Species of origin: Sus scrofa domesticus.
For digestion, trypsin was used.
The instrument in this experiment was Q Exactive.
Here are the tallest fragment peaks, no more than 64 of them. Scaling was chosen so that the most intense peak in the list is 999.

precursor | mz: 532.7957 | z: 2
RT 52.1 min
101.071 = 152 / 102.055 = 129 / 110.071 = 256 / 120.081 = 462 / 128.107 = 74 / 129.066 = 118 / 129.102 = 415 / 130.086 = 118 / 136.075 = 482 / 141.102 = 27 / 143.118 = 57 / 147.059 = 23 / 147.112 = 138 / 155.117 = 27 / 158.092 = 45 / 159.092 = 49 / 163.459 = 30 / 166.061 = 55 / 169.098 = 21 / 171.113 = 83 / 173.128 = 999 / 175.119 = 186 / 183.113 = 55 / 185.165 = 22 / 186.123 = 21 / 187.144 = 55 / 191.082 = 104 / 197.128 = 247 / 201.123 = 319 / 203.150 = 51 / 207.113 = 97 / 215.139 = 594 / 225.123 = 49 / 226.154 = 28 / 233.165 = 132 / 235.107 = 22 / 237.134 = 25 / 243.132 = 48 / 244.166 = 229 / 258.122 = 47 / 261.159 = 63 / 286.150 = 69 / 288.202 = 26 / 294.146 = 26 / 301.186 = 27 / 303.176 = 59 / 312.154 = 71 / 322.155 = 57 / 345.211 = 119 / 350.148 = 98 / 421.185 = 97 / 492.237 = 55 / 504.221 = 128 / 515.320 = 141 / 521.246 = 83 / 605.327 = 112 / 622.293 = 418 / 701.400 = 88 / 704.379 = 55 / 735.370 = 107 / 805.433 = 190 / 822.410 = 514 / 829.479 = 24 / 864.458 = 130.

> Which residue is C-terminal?
Lysine, i.e. K.

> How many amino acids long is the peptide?
The peptide has 9 residues.

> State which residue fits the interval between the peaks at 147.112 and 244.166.
The gap comes to 97.054. The residue that fits is proline (P), residue mass 97.053.

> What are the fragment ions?
147.11 y1, 244.17 y2, 345.21 y3, 515.32 y5, 701.40 y6, 864.46 y7, 201.12 b2, 129.10 y1-18, 130.09 y1-17, 226.15 y2-18, 183.11 b2-18, 173.13 a2, 421.19 internal-YWA, 136.08 immonium Y, 159.09 immonium W

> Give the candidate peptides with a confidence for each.
TVYWAVTPK (90%)

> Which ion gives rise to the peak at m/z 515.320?
Assignment for m/z 515.320: y5, i.e. the last 5 residues (AVTPK), charge 1+.

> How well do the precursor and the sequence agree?
The error is +6.2 ppm relative to the theoretical m/z of 532.7924.